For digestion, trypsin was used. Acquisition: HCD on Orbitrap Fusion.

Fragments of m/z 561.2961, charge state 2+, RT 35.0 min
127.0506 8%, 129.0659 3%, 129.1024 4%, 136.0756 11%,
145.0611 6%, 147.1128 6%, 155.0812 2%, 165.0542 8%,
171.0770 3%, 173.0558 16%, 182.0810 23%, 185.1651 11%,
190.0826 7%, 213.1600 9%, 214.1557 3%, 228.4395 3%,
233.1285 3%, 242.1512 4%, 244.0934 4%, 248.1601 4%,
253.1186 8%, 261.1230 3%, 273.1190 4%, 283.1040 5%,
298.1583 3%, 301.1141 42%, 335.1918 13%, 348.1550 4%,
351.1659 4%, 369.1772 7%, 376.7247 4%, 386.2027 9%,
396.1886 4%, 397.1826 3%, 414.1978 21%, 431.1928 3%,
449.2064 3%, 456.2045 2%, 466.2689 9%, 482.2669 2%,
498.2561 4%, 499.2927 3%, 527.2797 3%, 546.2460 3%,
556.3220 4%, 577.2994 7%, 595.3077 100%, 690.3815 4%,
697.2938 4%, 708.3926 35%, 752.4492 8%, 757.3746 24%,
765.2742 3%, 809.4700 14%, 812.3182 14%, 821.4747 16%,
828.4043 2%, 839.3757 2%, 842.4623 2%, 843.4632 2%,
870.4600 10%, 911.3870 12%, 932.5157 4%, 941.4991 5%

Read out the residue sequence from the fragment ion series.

The precursor has m/z 561.2961 and charge 2+, which gives a neutral mass of 1120.578 Da.

y series (read from the C-terminus; start 19.018, water plus a proton):
y1 147.1128: +128.0950 = K
y2 248.1601: +101.0473 = T
y3 335.1918: +87.0317 = S
y4 498.2561: +163.0643 = Y
y5 595.3077: +97.0516 = P
y6 708.3926: +113.0849 = L/I
y7 821.4747: +113.0821 = L/I
Whole peptide (MH+) minus the last y ion: 300.11 = a gap that fits H + Y, or N + W (order open)

b series, N-terminal end first, starting from the mass of a proton (1.007):
b2 173.0558: +172.0485 = a gap that fits D + G (order open)
b3 301.1141: +128.0583 = Q
b4 414.1978: +113.0837 = L/I
b5 527.2797: +113.0819 = L/I

Result: (172.0485 Da)QLLPYSTK, incomplete where a mass is shown. L is written for L/I.

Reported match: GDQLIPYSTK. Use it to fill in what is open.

The gap of 172.0485 is GD, calculated 172.048.
Its calculated mass is 1120.576 Da, and the precursor gives 1120.578.

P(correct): 99%
Peak annotations: 147.1128 = y1+ | 248.1601 = y2+ | 335.1918 = y3+ | 498.2561 = y4+ | 595.3077 = y5+ | 298.1583 = y5++ | 708.3926 = y6+ | 821.4747 = y7+ | 173.0558 = b2+ | 301.1141 = b3+ | 414.1978 = b4+ | 527.2797 = b5+ | 129.1024 = y1-H2O+ | 577.2994 = y5-H2O+ | 690.3815 = y6-H2O+ | 932.5157 = y8-NH3+ | 466.2689 = y8-H2O++ | 283.1040 = b3-H2O+ | 396.1886 = b4-H2O+ | 145.0611 = a2+ | 273.1190 = a3+ | 386.2027 = a4+ | 214.1557 = internal QL-CO | 233.1285 = internal PY-CO | 242.1512 = internal QL | 244.0934 = internal DQ | 261.1230 = internal PY | 348.1550 = internal PYS | 136.0756 = imm(Y)